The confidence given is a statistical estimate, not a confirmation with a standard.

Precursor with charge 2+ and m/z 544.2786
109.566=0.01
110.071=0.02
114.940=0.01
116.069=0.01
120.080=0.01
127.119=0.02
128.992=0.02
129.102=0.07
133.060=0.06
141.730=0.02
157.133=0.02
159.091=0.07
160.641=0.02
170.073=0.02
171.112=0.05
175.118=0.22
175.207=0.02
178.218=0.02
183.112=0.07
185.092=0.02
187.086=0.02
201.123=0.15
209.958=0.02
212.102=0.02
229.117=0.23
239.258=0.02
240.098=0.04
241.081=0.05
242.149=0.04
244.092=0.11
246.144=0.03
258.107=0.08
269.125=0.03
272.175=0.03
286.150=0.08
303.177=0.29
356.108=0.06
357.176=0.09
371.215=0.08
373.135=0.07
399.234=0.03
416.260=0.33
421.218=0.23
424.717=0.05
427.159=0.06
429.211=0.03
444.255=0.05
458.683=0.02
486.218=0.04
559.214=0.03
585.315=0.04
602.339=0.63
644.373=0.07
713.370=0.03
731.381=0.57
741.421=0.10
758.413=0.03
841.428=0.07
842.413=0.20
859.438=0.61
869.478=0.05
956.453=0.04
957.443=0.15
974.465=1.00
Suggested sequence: IDQEWIQR
Probability: 99%
Chemical formula: C48H74N14O15 | Monoisotopic mass: 1086.5458 Da | Error: -2.9 ppm | Intensity explained: 81% | Bond coverage: 7 of 7 | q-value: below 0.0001 | Taxon: Flavobacterium johnsoniae | Order taken from the database: none
Fragment assignments:
175.118 y1
303.177 y2
416.260 y3
602.339 y4
731.381 y5
859.438 y6
974.465 y7
229.117 b2
357.176 b3
486.218 b4
286.150 y2-NH3
399.234 y3-NH3
585.315 y4-NH3
713.370 y5-H2O
841.428 y6-H2O
842.413 y6-NH3
421.218 y6-H2O(2+)
956.453 y7-H2O
957.443 y7-NH3
201.123 a2
240.098 internal-QE-H2O
242.149 internal-IQ
244.092 internal-DQ
258.107 internal-QE
373.135 internal-DQE
429.211 internal-EWI
559.214 internal-DQEW
159.091 immonium W

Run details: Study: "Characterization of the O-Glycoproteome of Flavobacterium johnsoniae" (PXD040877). Sampled organism(s): Flavobacterium johnsoniae UW101. Sample conditions: strain: UW101; extract: SDS-PAGE gel bands, trypsin digest. Digestion enzyme: trypsin. Instrument for these spectra: Orbitrap Fusion Lumos.